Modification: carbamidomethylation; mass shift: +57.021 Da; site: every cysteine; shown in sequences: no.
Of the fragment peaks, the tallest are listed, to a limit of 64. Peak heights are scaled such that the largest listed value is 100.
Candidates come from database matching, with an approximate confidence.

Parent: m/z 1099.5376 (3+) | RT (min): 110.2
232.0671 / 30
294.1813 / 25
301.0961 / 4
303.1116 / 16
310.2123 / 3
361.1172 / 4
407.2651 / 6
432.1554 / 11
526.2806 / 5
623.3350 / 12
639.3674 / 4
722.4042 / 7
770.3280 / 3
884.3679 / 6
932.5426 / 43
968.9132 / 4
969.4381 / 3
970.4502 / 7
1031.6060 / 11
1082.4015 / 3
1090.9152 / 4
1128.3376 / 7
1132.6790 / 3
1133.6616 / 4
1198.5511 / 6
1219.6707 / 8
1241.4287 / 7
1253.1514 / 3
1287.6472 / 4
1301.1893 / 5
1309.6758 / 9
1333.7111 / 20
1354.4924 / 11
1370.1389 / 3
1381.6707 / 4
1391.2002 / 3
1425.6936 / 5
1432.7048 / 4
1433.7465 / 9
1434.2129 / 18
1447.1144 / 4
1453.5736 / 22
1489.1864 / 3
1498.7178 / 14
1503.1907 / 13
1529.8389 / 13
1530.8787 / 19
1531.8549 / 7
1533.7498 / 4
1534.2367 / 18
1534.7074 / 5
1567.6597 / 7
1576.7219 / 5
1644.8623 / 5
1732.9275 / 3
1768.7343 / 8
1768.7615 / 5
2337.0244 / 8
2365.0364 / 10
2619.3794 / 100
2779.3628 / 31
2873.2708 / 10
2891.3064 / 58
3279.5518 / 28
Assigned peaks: y2 at 294.1813, y3 at 407.2651, y5 at 623.3350, y6 at 722.4042, y8 at 932.5426, y9 at 1031.6060, y10 at 1132.6790, y11 at 1219.6707, y12 at 1333.7111, y14 at 1529.8389, y24^2 at 1309.6758, b3 at 303.1116, b4 at 432.1554, b10 at 1128.3376, b11 at 1241.4287, b12 at 1354.4924, b13 at 1453.5736, b22 at 2365.0364, y24-NH3^2 at 1301.1893, b27-NH3 at 2873.2708, internal-VPI at 310.2123, internal-CAE at 361.1172, internal-PIVSE at 526.2806, internal-PIVSEI at 639.3674
Rank 1: ACAESCPEANILVISNPVNSTVPIVSEIFK, carrying a potassium ion in place of a proton (+37.956 Da) at an undetermined site
Chance of being right: 90%
From protein: Malate dehydrogenase (SMACR_08400, A0A8S8ZBS2) | Location: 122-151 | Taxon: Sordaria macrospora | Precursor neutral mass: 3295.591 Da

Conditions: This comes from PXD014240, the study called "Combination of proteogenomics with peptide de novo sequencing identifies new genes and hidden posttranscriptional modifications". Taxon: Sordaria macrospora. Sample conditions: strain: R19027 (wild type); genotype: wild type; genome: PRJNA391581; material: mycelium; time: 7 days; medium: BMM liquid medium; method: trypsin digestion, pH 8. Digest: trypsin.